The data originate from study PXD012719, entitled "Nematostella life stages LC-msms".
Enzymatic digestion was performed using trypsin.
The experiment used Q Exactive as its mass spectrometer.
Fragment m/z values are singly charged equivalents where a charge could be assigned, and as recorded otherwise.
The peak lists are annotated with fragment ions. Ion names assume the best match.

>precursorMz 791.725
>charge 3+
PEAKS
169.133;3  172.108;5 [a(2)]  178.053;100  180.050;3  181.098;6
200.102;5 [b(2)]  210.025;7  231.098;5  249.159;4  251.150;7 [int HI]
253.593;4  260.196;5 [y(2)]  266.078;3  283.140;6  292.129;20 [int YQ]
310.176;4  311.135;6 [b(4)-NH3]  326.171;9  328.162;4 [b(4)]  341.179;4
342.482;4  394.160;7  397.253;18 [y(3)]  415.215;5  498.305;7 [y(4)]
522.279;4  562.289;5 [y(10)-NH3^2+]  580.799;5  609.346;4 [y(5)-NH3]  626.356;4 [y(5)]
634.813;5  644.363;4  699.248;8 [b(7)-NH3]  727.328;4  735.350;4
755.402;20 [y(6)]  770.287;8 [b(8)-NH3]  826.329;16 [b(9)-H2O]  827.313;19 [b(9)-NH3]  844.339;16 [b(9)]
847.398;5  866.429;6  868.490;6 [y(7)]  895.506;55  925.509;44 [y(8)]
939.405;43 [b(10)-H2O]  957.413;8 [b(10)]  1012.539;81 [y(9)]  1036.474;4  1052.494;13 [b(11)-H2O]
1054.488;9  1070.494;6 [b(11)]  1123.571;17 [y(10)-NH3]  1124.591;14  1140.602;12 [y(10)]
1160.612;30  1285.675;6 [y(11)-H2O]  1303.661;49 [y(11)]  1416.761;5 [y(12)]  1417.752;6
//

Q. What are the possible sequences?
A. {"QAGAC(+57.02)NNAGLIYQSGIEQTHIK": "99%"}

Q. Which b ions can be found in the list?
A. b2, b4, b9, b10 and b11.

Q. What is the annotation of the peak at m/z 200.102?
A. Assignment for m/z 200.102: b(2), i.e. the first 2 residues (QA), charge 1+.